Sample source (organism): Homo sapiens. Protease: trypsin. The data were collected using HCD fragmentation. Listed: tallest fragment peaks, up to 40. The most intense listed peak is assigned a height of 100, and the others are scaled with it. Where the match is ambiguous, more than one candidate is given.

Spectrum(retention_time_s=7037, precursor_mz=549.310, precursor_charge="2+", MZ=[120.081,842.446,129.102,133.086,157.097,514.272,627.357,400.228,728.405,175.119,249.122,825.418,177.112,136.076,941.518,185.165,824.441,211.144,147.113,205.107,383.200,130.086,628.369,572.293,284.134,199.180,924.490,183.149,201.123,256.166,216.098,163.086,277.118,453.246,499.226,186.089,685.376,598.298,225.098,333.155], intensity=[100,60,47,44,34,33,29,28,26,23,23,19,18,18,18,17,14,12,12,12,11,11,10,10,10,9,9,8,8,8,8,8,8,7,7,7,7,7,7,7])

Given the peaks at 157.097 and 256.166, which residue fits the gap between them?
It works out to 99.069, which fits valine (V) (residue mass 99.068).

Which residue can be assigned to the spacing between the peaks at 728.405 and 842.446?
The two peaks differ by 114.041; this matches asparagine (N), residue mass 114.043.

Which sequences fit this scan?
  [Carbamyl]-LVNTINPGAR (confidence 0.90)

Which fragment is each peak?
175.119 y1
400.228 y4
514.272 y5
627.357 y6
728.405 y7
842.446 y8
941.518 y9
157.097 b1
256.166 b2
383.200 y4-NH3
824.441 y8-H2O
825.418 y8-NH3
924.490 y9-NH3
453.246 b4-H2O
129.102 a1
216.098 int(NT)

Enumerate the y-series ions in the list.
y1, y4, y5, y6, y7, y8 and y9.

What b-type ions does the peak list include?
b1 and b2.